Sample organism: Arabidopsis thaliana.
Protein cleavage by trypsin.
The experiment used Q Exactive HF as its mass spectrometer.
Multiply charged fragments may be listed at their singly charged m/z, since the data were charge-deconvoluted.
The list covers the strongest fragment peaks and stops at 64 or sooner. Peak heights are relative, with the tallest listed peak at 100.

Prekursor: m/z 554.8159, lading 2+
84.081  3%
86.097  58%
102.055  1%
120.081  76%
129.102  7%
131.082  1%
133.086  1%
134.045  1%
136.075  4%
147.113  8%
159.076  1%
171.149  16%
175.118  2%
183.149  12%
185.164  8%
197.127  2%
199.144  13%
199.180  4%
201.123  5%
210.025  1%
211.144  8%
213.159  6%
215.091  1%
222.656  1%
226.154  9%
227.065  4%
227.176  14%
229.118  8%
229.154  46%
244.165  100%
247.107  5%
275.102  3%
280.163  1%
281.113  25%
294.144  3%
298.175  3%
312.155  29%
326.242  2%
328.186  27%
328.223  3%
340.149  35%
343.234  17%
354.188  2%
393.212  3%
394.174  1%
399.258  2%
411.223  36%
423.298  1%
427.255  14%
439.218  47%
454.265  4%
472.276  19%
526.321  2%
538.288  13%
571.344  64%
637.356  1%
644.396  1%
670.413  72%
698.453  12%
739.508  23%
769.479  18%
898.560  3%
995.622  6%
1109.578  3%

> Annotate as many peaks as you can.
* 84.081 = K-17 immonium
* 86.097 = L/I immonium
* 102.055 = E immonium
* 129.102 = y1-18
* 147.113 = y1
* 171.149 = internal VV-28
* 185.164 = internal IV-28
* 197.127 = internal VP
* 199.144 = internal VV
* 201.123 = internal DI-28
* 213.159 = internal IV
* 226.154 = y2-18
* 227.065 = b2
* 229.118 = internal DI
* 244.165 = y2
* 312.155 = a3
* 328.186 = internal DIV
* 340.149 = b3
* 343.234 = y3
* 411.223 = a4
* 427.255 = internal DIVV
* 439.218 = b4
* 454.265 = y4-18
* 472.276 = y4
* 538.288 = b5
* 571.344 = y5
* 637.356 = b6
* 670.413 = y6
* 769.479 = y7

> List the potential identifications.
{"(pyro)-QDIVVVEVPK": "99%"}

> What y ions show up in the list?
y1, y2, y3, y4, y5, y6 and y7.

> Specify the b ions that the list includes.
b2, b3, b4, b5 and b6.

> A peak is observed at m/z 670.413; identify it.
m/z 670.413 is y6: the last 6 residues (VVEVPK), charge 1+.